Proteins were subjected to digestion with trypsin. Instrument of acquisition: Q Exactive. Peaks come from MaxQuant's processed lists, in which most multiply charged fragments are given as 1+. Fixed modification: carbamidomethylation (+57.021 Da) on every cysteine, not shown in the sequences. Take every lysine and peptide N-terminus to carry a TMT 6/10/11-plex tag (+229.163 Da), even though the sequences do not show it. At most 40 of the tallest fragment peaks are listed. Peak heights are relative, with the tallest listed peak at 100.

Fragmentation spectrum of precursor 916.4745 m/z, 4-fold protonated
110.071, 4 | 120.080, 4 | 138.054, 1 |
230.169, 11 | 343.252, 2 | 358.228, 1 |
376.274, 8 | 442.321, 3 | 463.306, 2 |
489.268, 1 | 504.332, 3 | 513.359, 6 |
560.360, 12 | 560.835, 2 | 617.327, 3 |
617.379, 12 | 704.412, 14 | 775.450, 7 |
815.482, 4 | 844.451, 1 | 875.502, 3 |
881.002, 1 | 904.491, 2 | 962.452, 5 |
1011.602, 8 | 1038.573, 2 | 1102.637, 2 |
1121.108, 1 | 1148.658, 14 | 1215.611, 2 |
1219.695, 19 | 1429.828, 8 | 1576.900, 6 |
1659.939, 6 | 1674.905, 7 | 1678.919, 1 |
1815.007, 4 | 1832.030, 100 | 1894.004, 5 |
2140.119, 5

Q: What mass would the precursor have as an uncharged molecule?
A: 3661.869 Da, i.e. (m/z − 1.00728) × 4.

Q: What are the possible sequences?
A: LVSQTGPVHAPIFTM[+15.9949]SVEVDGNSFEASGPSK (99%)

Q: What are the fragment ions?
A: immonium H at 110.071, immonium F at 120.080, whole tag at 230.169, b1 at 343.252, y1 at 376.274, b2 at 442.321, y2 at 463.306, y3 at 560.360, y4 at 617.379, y5 at 704.412, y6 at 775.450, b6 at 815.482, y7 at 904.491, b8 at 1011.602, b9 at 1148.658, b10 at 1219.695, b12 at 1429.828, b13 at 1576.900, b14-H2O at 1659.939, b16-H2O at 1894.004, b18 at 2140.119

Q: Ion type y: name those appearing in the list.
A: y1, y2, y3, y4, y5, y6 and y7.

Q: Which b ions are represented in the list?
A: b1, b2, b6, b8, b9, b10, b12, b13 and b18.

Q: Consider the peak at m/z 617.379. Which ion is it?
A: m/z 617.379 is y4: the last 4 residues (GPSK), charge 1+.